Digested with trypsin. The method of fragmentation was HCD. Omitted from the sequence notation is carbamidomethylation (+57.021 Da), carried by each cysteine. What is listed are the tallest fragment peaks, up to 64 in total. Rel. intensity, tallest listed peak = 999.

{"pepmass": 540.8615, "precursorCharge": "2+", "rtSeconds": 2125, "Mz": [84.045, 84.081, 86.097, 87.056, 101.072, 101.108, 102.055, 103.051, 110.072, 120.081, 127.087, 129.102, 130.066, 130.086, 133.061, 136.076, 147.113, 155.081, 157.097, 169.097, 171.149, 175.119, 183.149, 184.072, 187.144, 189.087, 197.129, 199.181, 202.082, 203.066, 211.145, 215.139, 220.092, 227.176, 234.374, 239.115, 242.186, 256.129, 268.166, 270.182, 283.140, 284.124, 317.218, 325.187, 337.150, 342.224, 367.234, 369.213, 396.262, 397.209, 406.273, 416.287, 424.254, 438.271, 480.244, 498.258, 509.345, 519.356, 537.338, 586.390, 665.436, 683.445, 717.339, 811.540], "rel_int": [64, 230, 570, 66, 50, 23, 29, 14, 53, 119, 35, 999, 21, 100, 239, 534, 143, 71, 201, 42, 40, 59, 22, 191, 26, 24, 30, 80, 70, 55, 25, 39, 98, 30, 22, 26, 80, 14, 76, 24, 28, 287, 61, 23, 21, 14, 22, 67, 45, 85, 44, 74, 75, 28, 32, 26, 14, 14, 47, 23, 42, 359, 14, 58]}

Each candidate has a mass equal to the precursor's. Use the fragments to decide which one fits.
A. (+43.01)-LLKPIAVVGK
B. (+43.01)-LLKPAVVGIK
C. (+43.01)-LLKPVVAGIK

Select B ((+43.01)-LLKPAVVGIK). b and y ions with a match: 8 for A, 11 for B and 9 for C.

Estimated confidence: 0.99
Peak assignments: 129.102 [a1] | 86.097 [immonium L/I] | 683.445 [y7] | 84.081 [immonium K-NH3] | 157.097 [b1] | 147.113 [y1] | 130.086 [y1-NH3] | 242.186 [a2] | 268.166 [int(PAV)] | 424.254 [int(PAVVG)] | 416.287 [y4] | 317.218 [y3] | 811.540 [y8] | 537.338 [int(PAVVGI)] | 396.262 [int(KPAV)] | 406.273 [y8++] | 665.436 [b6] | 169.097 [int(PA)] | 270.182 [b2] | 101.108 [immonium K] | 586.390 [y6] | 367.234 [int(PAVV)] | 342.224 [y7++]